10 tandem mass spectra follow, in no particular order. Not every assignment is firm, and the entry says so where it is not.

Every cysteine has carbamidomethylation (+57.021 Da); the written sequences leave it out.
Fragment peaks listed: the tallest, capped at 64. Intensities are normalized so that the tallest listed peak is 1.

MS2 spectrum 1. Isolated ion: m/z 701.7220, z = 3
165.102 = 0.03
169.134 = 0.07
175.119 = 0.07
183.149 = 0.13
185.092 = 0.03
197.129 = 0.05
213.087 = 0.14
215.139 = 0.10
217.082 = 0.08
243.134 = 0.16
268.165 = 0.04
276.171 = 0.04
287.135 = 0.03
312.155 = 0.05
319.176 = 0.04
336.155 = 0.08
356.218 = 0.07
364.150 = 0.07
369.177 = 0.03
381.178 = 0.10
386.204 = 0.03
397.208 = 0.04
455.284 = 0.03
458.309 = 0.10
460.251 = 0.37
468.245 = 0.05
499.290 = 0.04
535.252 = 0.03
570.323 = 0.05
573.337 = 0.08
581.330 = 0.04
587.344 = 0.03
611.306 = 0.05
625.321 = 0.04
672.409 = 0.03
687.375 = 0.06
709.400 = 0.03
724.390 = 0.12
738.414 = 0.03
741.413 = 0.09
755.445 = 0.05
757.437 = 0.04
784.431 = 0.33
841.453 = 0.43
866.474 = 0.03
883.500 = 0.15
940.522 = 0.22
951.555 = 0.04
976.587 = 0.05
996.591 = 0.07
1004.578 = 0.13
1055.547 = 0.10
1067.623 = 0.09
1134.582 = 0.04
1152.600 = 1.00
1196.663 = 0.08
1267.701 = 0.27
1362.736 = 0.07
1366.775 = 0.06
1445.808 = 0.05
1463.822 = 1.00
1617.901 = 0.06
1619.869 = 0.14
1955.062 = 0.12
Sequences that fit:
1. IELVDK[Carbamyl]PIPDVGPNDALVR	90%
Labelled peaks: y1 175.119; int. PD-28 185.092; int. PD 213.087; a2 215.139; b2 243.134; int. DK[Carbamyl] 287.135; int. PDV 312.155; b3 356.218; int. PDVG 369.177; int. VDK[Carbamyl] 386.204; b4 455.284; y4 458.309; int. LVDK[Carbamyl] 499.290; y5 573.337; y6 687.375; b6-17 724.390; b6 741.413; y7 784.431; y8 841.453; y9 940.522; b8 951.555; y10 1055.547; y11-18 1134.582; y11 1152.600; y13 1362.736

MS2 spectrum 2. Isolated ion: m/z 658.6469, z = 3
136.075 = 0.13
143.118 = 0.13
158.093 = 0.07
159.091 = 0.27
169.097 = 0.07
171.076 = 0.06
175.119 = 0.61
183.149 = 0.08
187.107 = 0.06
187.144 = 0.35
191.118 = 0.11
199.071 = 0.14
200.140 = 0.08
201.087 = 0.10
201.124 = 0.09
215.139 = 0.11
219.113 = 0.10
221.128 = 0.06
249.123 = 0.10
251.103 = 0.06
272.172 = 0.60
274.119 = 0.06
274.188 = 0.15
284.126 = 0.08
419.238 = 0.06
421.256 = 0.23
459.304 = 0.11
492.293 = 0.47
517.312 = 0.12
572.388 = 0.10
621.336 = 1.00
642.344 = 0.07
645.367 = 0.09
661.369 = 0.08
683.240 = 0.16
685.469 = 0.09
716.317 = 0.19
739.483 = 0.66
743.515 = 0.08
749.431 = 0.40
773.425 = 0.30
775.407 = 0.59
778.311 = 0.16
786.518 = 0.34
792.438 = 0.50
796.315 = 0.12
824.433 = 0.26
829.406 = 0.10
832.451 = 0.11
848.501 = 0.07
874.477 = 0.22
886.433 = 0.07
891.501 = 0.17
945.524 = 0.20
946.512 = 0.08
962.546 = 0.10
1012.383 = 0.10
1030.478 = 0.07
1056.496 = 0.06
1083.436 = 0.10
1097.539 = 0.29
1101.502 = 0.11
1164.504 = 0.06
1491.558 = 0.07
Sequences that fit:
1. FTM[Oxidation]DDGLSEAVK[Carbamyl]EAFVR	90%
Labelled peaks: y1-17 158.093; y1 175.119; int. AF-28 191.118; int. EA 201.087; int. LS 201.124; int. AF 219.113; a2 221.128; b2 249.123; y2 274.188; y3 421.256; y4 492.293; y5 621.336; b6 683.240; y6-17 775.407; b7-18 778.311; y6 792.438; b7 796.315; y7-17 874.477; y7 891.501; y8-17 945.524; y8 962.546; b9 1012.383; b10 1083.436; b11-18 1164.504

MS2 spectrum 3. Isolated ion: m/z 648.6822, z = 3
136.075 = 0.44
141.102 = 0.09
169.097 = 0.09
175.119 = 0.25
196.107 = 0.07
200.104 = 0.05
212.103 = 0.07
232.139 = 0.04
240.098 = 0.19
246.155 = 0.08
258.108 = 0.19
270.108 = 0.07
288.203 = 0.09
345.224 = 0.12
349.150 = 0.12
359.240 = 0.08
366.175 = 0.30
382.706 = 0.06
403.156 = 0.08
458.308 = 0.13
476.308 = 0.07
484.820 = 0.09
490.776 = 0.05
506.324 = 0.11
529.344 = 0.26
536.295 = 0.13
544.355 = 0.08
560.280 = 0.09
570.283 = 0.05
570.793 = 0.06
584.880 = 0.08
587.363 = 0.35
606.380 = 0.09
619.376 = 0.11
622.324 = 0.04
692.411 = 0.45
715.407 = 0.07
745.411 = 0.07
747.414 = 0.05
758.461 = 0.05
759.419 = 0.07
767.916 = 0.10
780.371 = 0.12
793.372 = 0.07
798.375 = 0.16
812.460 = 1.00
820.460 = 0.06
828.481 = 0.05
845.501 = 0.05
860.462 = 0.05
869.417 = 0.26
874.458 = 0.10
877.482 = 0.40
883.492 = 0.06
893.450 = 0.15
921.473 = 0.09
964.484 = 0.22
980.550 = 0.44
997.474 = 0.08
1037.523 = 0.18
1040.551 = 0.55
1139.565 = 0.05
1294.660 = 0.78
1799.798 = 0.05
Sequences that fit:
1. HQK[Carbamyl]VVEEAPAPGLGAELR	55%
2. [Carbamyl]-HQKVVEEAPAPGLGAELR	30%
Labelled peaks under the best match: y1 175.119; int. GAE-18 240.098; int. GAE 258.108; y2 288.203; b6(2+) 382.706; y10(2+) 490.776; b4 536.295; y7 715.407; y15-18(2+) 745.411; y8 812.460; y9 883.492; b7 893.450; b8 964.484; y10 980.550

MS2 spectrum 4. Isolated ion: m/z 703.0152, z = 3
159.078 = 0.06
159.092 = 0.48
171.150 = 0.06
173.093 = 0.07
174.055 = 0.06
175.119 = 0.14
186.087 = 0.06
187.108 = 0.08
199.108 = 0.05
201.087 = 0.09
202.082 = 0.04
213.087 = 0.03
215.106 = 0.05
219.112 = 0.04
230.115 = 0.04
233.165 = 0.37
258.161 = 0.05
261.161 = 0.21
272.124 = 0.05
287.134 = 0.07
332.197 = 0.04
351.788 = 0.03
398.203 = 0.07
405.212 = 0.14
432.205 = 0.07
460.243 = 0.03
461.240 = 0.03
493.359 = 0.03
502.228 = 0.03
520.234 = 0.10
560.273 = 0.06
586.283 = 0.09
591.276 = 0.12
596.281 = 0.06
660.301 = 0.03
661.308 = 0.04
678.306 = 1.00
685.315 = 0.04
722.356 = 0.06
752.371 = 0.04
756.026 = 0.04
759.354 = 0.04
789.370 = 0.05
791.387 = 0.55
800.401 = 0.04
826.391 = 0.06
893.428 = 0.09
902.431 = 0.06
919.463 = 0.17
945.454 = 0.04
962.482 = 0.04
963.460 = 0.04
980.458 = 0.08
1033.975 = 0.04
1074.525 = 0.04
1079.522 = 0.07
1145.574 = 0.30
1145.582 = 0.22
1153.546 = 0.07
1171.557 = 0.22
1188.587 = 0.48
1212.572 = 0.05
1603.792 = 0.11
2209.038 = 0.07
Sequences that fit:
1. IFAEATGQTPEK[Carbamyl]ISADTER	90%
Labelled peaks: int. TG 159.078; int. AT 173.093; y1 175.119; int. GQ 186.087; int. TP 199.108; int. AE 201.087; int. FA 219.112; int. QT 230.115; a2 233.165; b2 261.161; int. AEA 272.124; y2-17 287.134; b3 332.197; int. PEK[Carbamyl] 398.203; y3 405.212; b4 461.240; y4-18 502.228; y4 520.234; y10-17(2+) 586.283; y5 591.276; y6-18 660.301; y6 678.306; y7 791.387; b8-18 800.401; b17-18(2+) 893.428; b17(2+) 902.431; b9 919.463; y8-17 945.454; y8 962.482; y9-17 1074.525; y10-17 1171.557; y10 1188.587

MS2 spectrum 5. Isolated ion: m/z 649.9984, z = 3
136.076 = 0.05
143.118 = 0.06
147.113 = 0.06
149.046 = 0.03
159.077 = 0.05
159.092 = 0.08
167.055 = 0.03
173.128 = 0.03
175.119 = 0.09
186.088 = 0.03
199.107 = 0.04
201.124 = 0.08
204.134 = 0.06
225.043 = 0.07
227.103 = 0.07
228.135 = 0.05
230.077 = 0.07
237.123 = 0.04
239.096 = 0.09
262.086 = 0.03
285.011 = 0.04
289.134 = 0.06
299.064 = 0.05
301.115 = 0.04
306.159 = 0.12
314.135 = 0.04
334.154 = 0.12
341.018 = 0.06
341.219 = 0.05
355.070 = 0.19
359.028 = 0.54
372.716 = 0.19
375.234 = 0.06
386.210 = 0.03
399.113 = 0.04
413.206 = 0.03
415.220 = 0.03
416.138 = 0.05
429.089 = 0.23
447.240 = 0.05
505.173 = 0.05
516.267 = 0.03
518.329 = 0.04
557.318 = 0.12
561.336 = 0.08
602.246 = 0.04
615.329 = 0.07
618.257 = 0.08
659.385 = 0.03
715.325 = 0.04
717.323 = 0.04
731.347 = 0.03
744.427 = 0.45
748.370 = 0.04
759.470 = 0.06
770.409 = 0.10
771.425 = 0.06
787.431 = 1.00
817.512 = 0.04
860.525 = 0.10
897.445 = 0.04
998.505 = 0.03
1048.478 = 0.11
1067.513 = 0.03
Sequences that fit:
1. WFLSVDANDLPESVK[Carbamyl]GK	90%
Labelled peaks: y1 147.113; imm. W 159.092; y2 204.134; int. DAN 301.115; a2 306.159; int. PES 314.135; b2 334.154; y3 375.234; int. PESV 413.206; int. LSVD 415.220; int. DAND 416.138; b3 447.240; y5 561.336; b5-18 615.329; b6 748.370; y7-17 770.409; y7 787.431; b9 1048.478

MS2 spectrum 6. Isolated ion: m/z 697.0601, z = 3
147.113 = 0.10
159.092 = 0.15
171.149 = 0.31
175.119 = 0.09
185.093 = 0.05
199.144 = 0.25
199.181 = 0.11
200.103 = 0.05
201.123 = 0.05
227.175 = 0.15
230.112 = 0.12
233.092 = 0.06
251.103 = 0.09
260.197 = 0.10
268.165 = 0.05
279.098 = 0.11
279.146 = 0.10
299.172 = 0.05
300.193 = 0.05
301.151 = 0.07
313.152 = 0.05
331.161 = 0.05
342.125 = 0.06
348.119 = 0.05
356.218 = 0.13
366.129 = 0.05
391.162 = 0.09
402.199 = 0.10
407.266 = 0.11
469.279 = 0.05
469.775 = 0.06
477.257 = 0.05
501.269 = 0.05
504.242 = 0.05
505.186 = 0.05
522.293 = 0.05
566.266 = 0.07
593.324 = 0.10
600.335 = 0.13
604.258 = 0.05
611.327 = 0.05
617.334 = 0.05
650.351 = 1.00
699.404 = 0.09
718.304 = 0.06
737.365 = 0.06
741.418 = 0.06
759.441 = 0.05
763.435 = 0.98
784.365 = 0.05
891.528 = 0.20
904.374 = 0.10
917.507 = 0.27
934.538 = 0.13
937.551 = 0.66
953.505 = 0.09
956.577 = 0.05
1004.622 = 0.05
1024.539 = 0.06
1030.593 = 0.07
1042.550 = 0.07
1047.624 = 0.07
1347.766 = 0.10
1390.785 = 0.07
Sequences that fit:
1. VVTTQAVGGTGALK[Carbamyl]LGADFLK	90%
Labelled peaks: y1 147.113; a2 171.149; b2 199.144; int. QA 200.103; int. VT 201.123; int. TQ 230.112; y2 260.197; int. QAV 299.172; b3 300.193; int. TQA 301.151; int. TTQ-18 313.152; int. TTQ 331.161; int. GADF 391.162; int. TTQA 402.199; y3 407.266; y4 522.293; y5 593.324; b6 600.335; y6 650.351; b7 699.404; y7 763.435; y8-17 917.507; y8 934.538; b11-18 953.505; b12-18 1024.539; y9-17 1030.593; b12 1042.550; y9 1047.624

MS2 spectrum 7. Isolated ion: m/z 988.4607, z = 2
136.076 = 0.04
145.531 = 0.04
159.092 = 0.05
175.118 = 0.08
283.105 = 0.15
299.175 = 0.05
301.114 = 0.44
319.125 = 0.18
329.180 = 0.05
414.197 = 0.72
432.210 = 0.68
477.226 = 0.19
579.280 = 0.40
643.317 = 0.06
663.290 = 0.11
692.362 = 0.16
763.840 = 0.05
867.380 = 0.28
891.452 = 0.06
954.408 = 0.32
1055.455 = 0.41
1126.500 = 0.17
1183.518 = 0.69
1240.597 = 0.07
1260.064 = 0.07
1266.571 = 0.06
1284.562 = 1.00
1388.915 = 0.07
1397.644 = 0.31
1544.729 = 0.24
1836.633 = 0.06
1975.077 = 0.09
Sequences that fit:
1. [Carbamyl]-SSTLFITGATSGFGEACAR	90%
Labelled peaks: y1 175.118; b3-18 301.114; b3 319.125; b4-18 414.197; b4 432.210; y4 477.226; b5 579.280; y6 663.290; b6 692.362; y8 867.380; y9 954.408; y10 1055.455; y11 1126.500; y12 1183.518; y13-18 1266.571; y13 1284.562; y14 1397.644; y15 1544.729

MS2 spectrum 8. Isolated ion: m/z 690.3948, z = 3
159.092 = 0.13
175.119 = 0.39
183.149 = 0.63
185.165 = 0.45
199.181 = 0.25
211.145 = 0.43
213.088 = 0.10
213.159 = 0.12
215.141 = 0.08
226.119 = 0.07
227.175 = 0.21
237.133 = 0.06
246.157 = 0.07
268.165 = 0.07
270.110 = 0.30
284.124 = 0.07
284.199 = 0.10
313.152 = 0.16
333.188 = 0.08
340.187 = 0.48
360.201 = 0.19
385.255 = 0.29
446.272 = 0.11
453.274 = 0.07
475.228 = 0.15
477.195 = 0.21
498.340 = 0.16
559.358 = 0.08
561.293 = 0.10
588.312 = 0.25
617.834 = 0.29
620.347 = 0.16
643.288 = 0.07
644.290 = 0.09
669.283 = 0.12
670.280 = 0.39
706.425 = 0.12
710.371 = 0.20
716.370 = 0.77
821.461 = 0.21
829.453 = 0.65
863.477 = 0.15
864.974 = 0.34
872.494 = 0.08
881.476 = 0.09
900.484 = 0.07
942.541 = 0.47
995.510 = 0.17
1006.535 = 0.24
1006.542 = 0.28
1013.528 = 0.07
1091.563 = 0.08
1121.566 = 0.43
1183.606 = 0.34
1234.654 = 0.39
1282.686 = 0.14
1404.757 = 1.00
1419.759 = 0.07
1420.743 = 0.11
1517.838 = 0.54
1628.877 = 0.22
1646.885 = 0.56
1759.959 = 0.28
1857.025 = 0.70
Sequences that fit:
1. VIPLELGLLDGQGHELPLR	99%
Labelled peaks: y1 175.119; int. IP-28 183.149; a2 185.165; int. LL-28 199.181; int. IP 211.145; b2 213.159; int. LL 227.175; int. LGL 284.199; int. PLE 340.187; y3 385.255; y4 498.340; y10(2+) 561.293; y11(2+) 617.834; y7 821.461; y9 1006.542; y10 1121.566; y11 1234.654; y13 1404.757; y14 1517.838; y15-18 1628.877; y15 1646.885; y16 1759.959; y17 1857.025

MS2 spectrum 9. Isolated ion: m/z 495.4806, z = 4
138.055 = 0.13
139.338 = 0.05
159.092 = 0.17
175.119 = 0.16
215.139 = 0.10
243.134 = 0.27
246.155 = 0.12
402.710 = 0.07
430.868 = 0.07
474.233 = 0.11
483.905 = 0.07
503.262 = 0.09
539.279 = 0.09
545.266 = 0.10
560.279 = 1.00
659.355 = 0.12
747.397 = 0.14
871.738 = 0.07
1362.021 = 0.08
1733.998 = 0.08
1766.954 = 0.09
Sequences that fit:
1. LEEQRGSDGMSEQLENR with an M+1 precursor	35%
Labelled peaks: y1 175.119; a2 215.139; b2 243.134; y5 659.355

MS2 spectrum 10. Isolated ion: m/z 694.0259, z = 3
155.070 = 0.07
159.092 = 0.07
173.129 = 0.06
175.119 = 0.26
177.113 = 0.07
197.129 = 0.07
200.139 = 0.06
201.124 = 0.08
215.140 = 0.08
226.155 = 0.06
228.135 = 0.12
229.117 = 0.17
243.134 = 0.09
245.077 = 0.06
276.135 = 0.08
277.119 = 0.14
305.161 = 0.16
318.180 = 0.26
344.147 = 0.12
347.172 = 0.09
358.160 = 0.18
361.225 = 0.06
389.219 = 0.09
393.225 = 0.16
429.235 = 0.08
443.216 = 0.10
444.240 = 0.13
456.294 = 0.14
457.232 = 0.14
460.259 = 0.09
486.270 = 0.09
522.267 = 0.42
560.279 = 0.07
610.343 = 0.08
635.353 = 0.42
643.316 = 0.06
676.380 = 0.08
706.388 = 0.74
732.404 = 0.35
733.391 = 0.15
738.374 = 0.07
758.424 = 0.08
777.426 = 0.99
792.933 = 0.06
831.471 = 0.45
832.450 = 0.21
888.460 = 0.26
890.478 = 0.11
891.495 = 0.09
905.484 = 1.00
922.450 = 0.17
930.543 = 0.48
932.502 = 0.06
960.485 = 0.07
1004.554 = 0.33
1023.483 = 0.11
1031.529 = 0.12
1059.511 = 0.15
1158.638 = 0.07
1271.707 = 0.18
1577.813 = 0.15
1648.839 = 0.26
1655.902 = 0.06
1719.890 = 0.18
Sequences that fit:
1. LGFAAGSM[Oxidation]GPK[Carbamyl]VQAAIEFAR	90%
Labelled peaks: y1 175.119; int. VQ-28 200.139; int. IE-28 215.140; int. VQ 228.135; int. IE 243.134; int. GFA 276.135; int. EF 277.119; b3 318.180; int. GFAA 347.172; a4 361.225; b4 389.219; y3 393.225; y8-18(2+) 444.240; b5 460.259; y4 522.267; y5 635.353; b13-18(2+) 643.316; y6 706.388; y7 777.426; y8-17 888.460; y8 905.484; y9 1004.554; y10-17 1158.638

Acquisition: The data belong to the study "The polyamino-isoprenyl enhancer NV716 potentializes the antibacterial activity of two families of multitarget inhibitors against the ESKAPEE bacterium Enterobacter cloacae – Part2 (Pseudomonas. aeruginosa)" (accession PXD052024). The material is from Pseudomonas aeruginosa BWHPSA046. The digest was prepared with trypsin. The measurements were made on Q Exactive Plus. The software merged each recognised isotope cluster into one peak at charge 1.